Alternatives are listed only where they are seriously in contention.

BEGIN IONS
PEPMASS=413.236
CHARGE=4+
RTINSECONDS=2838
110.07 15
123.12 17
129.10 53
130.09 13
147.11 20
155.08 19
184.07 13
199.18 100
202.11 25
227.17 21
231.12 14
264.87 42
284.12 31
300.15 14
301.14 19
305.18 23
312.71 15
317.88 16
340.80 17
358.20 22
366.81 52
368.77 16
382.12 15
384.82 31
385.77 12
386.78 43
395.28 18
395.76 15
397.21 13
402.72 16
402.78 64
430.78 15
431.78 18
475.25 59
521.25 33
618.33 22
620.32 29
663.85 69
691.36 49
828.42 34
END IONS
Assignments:
- y1 +K, 147.11
- y3 +GT, 305.18
- y5 +SE, 521.25
- y6 +V, 620.32
- y7 +A, 691.36
- y8 +H, 828.42
- y13^2, 663.85
- y14^3 +P, 475.25
- b2 +LL, 227.17
- y1-18, 129.10
- y1-17, 130.09
- a2, 199.18
- int. PG, 155.08
- int. PGE, 284.12
- int. GEL, 300.15
- int. LPGE, 397.21
- H immonium, 110.07
Rank 1: LLPGELAKHAVSEGTK
Assignment confidence: almost certain
Mods: none; Formula: C73H124N20O23; Matched intensity: 53%; Bond coverage: 8 of 15; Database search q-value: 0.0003; Observed mass: 1648.915 Da; Residues whose order the peaks leave open: G4-K8, S12-E13, G14-T15

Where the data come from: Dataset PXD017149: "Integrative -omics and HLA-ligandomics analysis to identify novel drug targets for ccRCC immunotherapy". Organism(s): Homo sapiens. Sample conditions: material: tumor tissue; clinical group: clear cell renal cell carcinoma; extract: HLA class II peptides (Tü39 and L243 immunoprecipitation). The peptides were measured without protease digestion. Fragment spectra were generated by HCD and measured on LTQ Orbitrap.